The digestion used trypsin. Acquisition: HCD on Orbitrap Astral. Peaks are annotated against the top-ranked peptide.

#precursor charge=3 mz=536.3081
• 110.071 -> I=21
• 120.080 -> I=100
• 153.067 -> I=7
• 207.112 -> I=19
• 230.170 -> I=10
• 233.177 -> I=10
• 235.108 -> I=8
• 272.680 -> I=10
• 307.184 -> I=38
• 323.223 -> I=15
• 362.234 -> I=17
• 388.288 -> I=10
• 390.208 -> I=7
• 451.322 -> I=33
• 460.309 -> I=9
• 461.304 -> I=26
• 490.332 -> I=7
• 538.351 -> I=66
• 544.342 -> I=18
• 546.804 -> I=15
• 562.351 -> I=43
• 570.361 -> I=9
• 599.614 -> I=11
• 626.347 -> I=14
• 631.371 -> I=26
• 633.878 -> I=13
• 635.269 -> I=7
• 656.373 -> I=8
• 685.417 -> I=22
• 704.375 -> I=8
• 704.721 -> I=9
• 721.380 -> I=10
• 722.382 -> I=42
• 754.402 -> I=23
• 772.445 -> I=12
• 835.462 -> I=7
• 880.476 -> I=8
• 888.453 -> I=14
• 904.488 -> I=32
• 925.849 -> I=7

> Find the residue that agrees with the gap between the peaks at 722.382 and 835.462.
Measured gap 113.080 versus residue mass 113.084: a match to leucine or isoleucine (L/I).

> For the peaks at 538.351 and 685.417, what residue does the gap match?
With a residue mass of 147.068, phenylalanine (F) matches the gap of 147.066.

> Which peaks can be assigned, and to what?
  451.322 y1 +K(tmtpro)
  538.351 y2 +S
  685.417 y3 +F
  772.445 y4 +S
  362.234 b1 +(tmtpro)-G
  461.304 b2 +V
  562.351 b3 +T
  722.382 b4 +C(cam)
  835.462 b5 +L
  544.342 b3-18
  704.375 b4-18
  904.488 b6-18
  207.112 int SF-28
  235.108 int SF
  120.080 immonium F

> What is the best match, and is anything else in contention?
- (tmtpro)-GVTC(cam)LSFSK(tmtpro) (99%)